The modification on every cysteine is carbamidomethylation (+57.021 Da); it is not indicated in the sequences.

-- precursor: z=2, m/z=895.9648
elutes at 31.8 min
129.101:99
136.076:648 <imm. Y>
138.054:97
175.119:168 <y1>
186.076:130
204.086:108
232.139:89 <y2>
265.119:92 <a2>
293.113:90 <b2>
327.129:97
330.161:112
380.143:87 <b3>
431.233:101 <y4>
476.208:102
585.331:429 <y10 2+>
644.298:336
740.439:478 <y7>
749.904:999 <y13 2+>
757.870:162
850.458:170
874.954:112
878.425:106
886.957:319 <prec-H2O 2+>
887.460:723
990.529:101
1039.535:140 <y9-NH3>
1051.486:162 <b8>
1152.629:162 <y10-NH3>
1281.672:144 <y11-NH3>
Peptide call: YESLELCRPVLAQGR
How sure: 99%
PTMs: only the fixed ones | Chemical formula: C77H127N23O24S | Calculated mass: 1789.9145 Da | Explained intensity: 63% | Bonds covered: 7 of 14 | Precursor neutral mass: 1789.915 Da

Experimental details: The analysed material came from Nezara viridula. Sample details: material: salivary glands; sex and stage: mature female; extract: soluble protein extract, trypsin digest. Proteolysis was carried out with trypsin. Note that the instrument was Q Exactive Plus.